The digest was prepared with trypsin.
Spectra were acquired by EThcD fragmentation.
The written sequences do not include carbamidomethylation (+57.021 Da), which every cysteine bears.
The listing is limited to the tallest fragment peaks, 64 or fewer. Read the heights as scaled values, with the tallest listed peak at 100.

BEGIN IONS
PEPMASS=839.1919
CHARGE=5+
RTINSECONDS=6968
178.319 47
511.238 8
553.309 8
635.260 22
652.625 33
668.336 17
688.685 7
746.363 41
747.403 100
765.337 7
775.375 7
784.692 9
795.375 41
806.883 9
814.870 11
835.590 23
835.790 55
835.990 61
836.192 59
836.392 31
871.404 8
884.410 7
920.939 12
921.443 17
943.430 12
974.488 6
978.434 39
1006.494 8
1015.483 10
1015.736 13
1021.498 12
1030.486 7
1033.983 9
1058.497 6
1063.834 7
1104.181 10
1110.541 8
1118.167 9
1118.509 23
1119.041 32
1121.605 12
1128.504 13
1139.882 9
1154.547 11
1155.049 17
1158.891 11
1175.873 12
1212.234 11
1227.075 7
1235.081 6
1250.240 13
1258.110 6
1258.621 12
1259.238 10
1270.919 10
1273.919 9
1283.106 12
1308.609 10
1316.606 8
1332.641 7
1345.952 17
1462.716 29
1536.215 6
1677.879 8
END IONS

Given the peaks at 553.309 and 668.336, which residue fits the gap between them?
The spacing of 115.027 matches aspartate (D), whose residue mass is 115.027.

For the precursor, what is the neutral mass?
4190.923 Da, i.e. (m/z − 1.00728) × 5.

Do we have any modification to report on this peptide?
Nope.

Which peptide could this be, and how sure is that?
HDLAVDDTHTLYVDESGSPEGLPVVFIHGGPGSGCDAQSR
Confidence: high

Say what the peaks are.
920.939 y18++ | 1119.041 y22++ | 746.363 y22+++ | 775.375 y23+++ | 635.260 z13++ | 765.337 z15++ | 814.870 z16++ | 1154.547 z23++ | 1536.215 z30++ | 1175.873 z34+++ | 1270.919 z37+++ | 1308.609 z38+++ | 978.434 b18++ | 652.625 b18+++ | 784.692 b22+++ | 1015.483 b28+++ | 553.309 c5 | 668.336 c6 | 884.410 c8 | 511.238 c9++ | 806.883 c14++ | 871.404 c15++ | 943.430 c17++ | 1128.504 c21++ | 1283.106 c24++ | 1332.641 c25++ | 1462.716 c27++ | 1110.541 c32+++ | 1250.240 c36+++ | 1273.919 c37+++ | 1316.606 c38+++ | 835.590 precursor-H2O^5 | 835.790 precursor-NH3^5 | 835.990 precursor-NH3^5 M+1 | 836.192 precursor-NH3^5 M+2 | 836.392 precursor-NH3^5 M+3 | 921.443 y18++ M+1 | 1155.049 z23++ M+1

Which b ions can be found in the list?
b18, b22 and b28.

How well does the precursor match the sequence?
Against the calculated m/z of 839.1921, the error is -0.2 ppm.

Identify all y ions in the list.
y18, y22 and y23.